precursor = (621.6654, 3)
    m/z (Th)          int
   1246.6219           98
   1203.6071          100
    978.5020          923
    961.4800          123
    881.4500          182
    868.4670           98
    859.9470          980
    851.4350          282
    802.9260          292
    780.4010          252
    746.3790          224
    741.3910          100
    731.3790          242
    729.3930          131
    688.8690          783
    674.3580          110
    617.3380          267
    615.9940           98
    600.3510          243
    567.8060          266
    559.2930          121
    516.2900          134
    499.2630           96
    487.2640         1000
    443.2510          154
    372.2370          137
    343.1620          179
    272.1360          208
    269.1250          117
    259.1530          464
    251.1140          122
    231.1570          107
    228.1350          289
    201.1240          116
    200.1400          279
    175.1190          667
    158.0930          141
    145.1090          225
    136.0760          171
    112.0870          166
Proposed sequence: [iTRAQ4plex]-NLDIERPTYTNLNR (confidence 0.99)
Modified residues: an iTRAQ 4-plex tag on the N-terminus | Chemical formula: C77[13C]3H131N24[15N]O26 | Mass error: -1.3 ppm | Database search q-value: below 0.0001
Fragment assignments:
| m/z | ion |
|---|---|
| 175.1190 | y1 |
| 516.2900 | y4 |
| 617.3380 | y5 |
| 780.4010 | y6 |
| 881.4500 | y7 |
| 978.5020 | y8 |
| 567.8060 | y9^2 |
| 688.8690 | y11^2 |
| 746.3790 | y12^2 |
| 802.9260 | y13^2 |
| 259.1530 | b1 |
| 372.2370 | b2 |
| 487.2640 | b3 |
| 600.3510 | b4 |
| 729.3930 | b5 |
| 443.2510 | b6^2 |
| 674.3580 | b10^2 |
| 731.3790 | b11^2 |
| 158.0930 | y1-NH3 |
| 272.1360 | y2-NH3 |
| 499.2630 | y4-NH3 |
| 961.4800 | y8-NH3 |
| 559.2930 | y9-NH3^2 |
| 1246.6219 | y10-NH3 |
| 868.4670 | b6-NH3 |
| 231.1570 | a1 |
| 615.9940 | prec-NH3^3 |
| 200.1400 | int NL-CO |
| 228.1350 | int NL |
| 112.0870 | imm. R-NH3 |
| 136.0760 | imm. Y |
| 145.1090 | whole tag |

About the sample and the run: The sample comes from Mus musculus. Conditions of this sample: material: sperm; itraq mix: Cmtm4 knockout and wild type. Peptides were generated by digestion with trypsin. What were the spectra measured on? Q Exactive.